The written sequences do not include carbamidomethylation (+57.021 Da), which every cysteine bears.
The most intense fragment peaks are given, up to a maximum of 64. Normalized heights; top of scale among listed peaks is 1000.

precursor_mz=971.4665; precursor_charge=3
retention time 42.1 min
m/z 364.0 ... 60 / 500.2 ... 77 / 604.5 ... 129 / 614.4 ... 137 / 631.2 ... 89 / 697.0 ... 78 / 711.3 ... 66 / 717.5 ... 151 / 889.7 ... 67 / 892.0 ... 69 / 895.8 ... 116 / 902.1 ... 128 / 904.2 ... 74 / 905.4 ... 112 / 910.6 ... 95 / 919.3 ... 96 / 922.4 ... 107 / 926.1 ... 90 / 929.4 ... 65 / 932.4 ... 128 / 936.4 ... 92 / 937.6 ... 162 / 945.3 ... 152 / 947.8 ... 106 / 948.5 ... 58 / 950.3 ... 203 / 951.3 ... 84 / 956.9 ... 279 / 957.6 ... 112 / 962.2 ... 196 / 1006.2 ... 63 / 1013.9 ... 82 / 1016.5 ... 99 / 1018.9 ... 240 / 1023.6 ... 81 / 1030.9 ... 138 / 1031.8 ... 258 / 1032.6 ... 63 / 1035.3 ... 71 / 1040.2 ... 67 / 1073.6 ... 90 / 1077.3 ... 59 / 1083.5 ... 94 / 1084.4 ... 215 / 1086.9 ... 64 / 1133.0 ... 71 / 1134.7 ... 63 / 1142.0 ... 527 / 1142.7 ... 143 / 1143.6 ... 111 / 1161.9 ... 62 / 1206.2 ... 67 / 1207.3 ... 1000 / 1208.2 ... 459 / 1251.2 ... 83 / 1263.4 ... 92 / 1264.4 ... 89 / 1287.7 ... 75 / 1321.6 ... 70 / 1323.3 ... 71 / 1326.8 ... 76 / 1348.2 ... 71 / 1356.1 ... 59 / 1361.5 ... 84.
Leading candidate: GTNNLMDMINDMELIHIDIDPAEIGK
ID confidence: strong, 90%
Runners-up: -
Molecular formula: C123H202N32O43S3
Matched intensity: 37%
Backbone bonds with an ion: 11 of 25
Measured neutral mass: 2911.378 Da
Labelled peaks:
614.4,y6
957.6,y9
604.5,y11(2+)
717.5,y13(2+)
905.4,y16(2+)
962.2,y17(2+)
1018.9,y18(2+)
1084.4,y19(2+)
1142.0,y20(2+)
1207.3,y21(2+)
631.2,b6
922.4,b16(2+)
711.3,y7-H2O

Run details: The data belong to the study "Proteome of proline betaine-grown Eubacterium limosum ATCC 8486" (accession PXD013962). The sample analysed here came from Eubacterium limosum. Conditions of this sample: strain: ATCC 8486; material: cells; medium: defined medium with 50 mM proline betaine; treatment: growth substrate proline betaine. The digestion used trypsin. Instrument: Orbitrap Fusion. Fragment masses are of low resolution, good to about 0.5 m/z.